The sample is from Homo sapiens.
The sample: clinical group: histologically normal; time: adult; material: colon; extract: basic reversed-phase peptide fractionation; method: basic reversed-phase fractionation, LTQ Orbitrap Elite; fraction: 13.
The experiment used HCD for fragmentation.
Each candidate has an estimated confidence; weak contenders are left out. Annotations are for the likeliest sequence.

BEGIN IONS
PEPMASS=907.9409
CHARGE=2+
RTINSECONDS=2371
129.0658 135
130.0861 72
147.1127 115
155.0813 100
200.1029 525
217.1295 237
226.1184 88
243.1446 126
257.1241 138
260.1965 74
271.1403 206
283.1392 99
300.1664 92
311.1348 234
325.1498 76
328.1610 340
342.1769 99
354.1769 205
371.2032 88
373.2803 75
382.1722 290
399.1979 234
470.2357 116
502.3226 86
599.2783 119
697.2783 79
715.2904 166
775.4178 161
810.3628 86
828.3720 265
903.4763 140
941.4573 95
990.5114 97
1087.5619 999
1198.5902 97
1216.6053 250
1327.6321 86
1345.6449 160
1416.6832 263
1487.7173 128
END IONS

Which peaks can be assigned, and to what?
y1 (147.1127); y2 (260.1965); y3 (373.2803); y4 (502.3226); y7 (775.4178); y9 (903.4763); y10 (990.5114); y11 (1087.5619); y12 (1216.6053); y13 (1345.6449); y14 (1416.6832); y15 (1487.7173); b2 (129.0658); b3 (200.1029); b4 (328.1610); b5 (399.1979); b6 (470.2357); b7 (599.2783); y1-17 (130.0861); y12-18 (1198.5902); y13-18 (1327.6321); b4-17 (311.1348); b5-17 (382.1722); a4 (300.1664); a5 (371.2032); int GAQ (257.1241); int AQA (271.1403); int AQAA (342.1769)

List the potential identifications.
1. AGAQAAEEPSGAGSEELIK (0.99)

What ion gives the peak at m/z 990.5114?
mz=990.5114; ion=y10; description=the last 10 residues (SGAGSEELIK), charge 1+

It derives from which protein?
Caveolae-associated protein 1 (CAVIN1, Q6NZI2), residues 27 to 45.

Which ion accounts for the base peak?
m/z 1087.5619 is y11: the last 11 residues (PSGAGSEELIK), charge 1+.

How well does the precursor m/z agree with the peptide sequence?
Calculation gives m/z 907.9420, hence an error of -1.2 ppm.